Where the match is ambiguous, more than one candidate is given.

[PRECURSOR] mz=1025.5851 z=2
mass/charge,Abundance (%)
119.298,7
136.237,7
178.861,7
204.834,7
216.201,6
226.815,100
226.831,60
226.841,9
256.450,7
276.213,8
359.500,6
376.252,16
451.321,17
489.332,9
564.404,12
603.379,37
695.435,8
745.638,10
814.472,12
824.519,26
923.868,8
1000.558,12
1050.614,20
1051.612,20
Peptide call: [+304.2071]-ALNPNWPEPYIK[+304.2071] (confidence 0.99)
Molecular formula: C85[13C]14H150N18[15N]4O24
Calculated monoisotopic mass: 2049.1544 Da
Mass error: +0.6 ppm
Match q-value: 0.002
Precursor neutral mass: 2049.156 Da
Order not fixed by the main ion series: P4-N5, P7-E8, P9-Y10
Assignments: 451.321: y1 | 564.404: y2 | 824.519: y4 | 1050.614: y6 | 376.252: b1 | 489.332: b2 | 603.379: b3 | 814.472: b5 | 1000.558: b6 | 1051.612: y6 M+1

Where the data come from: Peptides were generated by digestion with trypsin. Instrument | Orbitrap Fusion Lumos.